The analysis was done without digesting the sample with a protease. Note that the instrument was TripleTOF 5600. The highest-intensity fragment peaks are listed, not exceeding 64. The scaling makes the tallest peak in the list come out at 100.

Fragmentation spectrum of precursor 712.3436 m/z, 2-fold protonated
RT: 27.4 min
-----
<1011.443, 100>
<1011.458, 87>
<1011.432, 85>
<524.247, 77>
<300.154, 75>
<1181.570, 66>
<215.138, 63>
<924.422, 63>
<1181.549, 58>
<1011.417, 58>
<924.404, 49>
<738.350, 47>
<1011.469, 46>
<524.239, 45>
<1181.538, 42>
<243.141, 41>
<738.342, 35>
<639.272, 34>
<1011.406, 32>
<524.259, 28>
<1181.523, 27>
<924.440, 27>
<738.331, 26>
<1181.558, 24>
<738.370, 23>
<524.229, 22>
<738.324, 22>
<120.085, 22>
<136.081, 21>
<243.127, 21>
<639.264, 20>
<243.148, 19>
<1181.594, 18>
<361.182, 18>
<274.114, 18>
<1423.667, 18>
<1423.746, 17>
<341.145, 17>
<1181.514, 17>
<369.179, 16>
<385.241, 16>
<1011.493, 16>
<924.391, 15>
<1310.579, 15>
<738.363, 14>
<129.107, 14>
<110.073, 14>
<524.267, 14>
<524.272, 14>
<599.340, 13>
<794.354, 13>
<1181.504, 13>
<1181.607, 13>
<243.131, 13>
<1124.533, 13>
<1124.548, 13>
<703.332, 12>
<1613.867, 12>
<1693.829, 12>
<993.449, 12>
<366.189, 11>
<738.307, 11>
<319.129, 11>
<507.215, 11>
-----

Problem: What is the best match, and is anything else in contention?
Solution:
#1 LEGLSWVDYGER (prob. 0.99)

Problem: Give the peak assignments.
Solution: y3 = 361.182; y4 = 524.247; y5 = 639.272; y6 = 738.342; y7 = 924.422; y8 = 1011.458; y9 = 1124.533; y10 = 1181.558; y11 = 1310.579; b2 = 243.131; b3 = 300.154; y4-NH3 = 507.215; y8-H2O = 993.449; a2 = 215.138; p-H2O++ = 703.332

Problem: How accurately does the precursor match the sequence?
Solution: Calculation gives m/z 712.3462, hence an error of -3.7 ppm.

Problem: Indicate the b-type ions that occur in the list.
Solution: b2 and b3.

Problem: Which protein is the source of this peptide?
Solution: Solute carrier family 12 member 4 (SLC12A4, Q9UP95), residues 20 to 31.

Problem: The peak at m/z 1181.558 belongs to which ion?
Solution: The ion at m/z 1181.558 is y10, corresponding to the last 10 residues (GLSWVDYGER), charge 1+.